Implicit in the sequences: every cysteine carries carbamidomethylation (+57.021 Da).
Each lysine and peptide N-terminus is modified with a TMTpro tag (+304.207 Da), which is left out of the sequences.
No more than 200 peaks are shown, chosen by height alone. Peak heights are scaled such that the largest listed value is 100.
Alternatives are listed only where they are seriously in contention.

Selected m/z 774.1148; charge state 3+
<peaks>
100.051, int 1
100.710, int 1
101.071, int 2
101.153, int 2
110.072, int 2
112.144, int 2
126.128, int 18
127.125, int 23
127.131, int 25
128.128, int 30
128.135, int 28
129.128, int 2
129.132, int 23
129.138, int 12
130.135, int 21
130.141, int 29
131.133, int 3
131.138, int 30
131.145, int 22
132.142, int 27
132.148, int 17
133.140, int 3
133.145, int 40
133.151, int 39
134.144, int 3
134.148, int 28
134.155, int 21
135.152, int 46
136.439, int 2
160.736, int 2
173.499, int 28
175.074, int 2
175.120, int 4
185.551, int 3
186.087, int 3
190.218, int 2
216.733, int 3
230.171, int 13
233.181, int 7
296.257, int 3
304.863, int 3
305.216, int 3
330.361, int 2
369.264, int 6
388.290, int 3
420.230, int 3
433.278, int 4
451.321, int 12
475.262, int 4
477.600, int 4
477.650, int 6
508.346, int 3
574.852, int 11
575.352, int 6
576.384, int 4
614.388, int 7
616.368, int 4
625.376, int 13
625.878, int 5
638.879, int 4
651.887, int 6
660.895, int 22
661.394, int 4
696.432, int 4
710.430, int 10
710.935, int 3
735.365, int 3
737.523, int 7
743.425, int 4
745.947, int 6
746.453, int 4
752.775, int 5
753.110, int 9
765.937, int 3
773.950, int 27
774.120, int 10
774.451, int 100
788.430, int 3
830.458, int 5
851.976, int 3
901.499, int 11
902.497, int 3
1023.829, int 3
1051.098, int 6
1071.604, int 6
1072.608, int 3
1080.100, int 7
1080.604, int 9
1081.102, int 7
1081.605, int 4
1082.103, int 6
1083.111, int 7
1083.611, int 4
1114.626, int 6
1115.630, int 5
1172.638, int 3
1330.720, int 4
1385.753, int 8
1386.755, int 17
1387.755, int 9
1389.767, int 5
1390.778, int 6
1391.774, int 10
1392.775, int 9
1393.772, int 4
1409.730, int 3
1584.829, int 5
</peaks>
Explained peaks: y1+ at 451.321, y2+ at 614.388, y3+ at 743.425, y4+ at 830.458, y5+ at 901.499, y7+ at 1071.604, b1+ at 737.523, b1++ at 369.264, b5++ at 574.852, b6++ at 625.376, b7++ at 660.895, b8++ at 710.430, b9++ at 745.947, b6-H2O++ at 616.368, b7-H2O++ at 651.887, precursor+++ at 774.120, whole tag at 305.216, tag reporter at 126.128, tag reporter at 127.125, tag reporter at 127.131, tag reporter at 128.128, tag reporter at 128.135, tag reporter at 129.128, tag reporter at 129.132, tag reporter at 129.138, tag reporter at 130.135, tag reporter at 130.141, tag reporter at 131.133, tag reporter at 131.138, tag reporter at 131.145, tag reporter at 132.142, tag reporter at 132.148, tag reporter at 133.140, tag reporter at 133.145, tag reporter at 133.151, tag reporter at 134.144, tag reporter at 134.148, tag reporter at 134.155, tag reporter at 135.152, b5++ M+1 at 575.352, b6++ M+1 at 625.878, b7++ M+1 at 661.394, b8++ M+1 at 710.935, b9++ M+1 at 746.453, y5+ M+1 at 902.497, y7+ M+1 at 1072.608
Top candidate: KPNAETAVASEYK
Chance of being right: 99%
Mass error: -1.3 ppm | Intensity explained: 61% | Protein match: Wings apart-like protein homolog (Wapl, Q65Z40) | Protein positions: 193-205 | Organism: Mus musculus | Neutral mass: 2319.323 Da

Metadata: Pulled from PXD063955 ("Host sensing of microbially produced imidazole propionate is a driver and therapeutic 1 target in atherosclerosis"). The sample analysed here came from Mus musculus. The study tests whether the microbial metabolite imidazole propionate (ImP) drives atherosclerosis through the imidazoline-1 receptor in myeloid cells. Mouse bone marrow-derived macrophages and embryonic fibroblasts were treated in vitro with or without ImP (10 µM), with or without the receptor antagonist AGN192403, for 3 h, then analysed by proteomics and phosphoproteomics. The protein sample was treated with trypsin for digestion. Mass spectrometer Orbitrap Fusion, fragmentation HCD.